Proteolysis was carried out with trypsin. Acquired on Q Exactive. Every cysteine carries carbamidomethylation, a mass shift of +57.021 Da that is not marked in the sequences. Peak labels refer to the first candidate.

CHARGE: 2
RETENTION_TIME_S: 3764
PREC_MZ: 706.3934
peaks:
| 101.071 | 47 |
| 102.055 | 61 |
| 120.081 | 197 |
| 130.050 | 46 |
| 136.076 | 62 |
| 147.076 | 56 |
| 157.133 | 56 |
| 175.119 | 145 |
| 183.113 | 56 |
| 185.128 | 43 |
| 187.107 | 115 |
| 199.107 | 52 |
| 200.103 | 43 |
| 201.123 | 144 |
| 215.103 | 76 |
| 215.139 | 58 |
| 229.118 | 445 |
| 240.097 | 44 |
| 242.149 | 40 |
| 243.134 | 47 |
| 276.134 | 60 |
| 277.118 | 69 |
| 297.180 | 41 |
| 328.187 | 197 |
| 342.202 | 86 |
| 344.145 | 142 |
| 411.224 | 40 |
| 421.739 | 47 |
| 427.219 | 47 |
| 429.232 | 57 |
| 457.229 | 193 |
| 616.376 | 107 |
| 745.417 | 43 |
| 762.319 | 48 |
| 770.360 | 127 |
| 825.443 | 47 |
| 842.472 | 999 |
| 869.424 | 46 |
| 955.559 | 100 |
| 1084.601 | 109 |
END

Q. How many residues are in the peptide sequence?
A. 12 amino acid residues.

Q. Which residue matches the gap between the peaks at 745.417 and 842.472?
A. Gap 97.055: proline (P), residue mass 97.053.

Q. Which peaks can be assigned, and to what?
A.
y(1) +R: 175.119
y(5): 616.376
y(6) +E: 745.417
y(7) +P: 842.472
y(7)^2+: 421.739
y(8) +I: 955.559
y(9) +E: 1084.601
b(2) +LD: 229.118
b(3) +V: 328.187
b(4) +E: 457.229
y(7)-NH3: 825.443
a(2): 201.123
a(4): 429.232
DV-CO internal: 187.107
DV internal: 215.103
EI-CO internal: 215.139
LQ internal: 242.149
EI internal: 243.134
VEI internal: 342.202
DVE internal: 344.145
IPES internal: 427.219
imm Q: 101.071
imm E: 102.055

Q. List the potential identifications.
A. LDVEIPESLLQR
Est. probability: 0.99
Other candidates: none

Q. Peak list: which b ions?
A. b2, b3 and b4.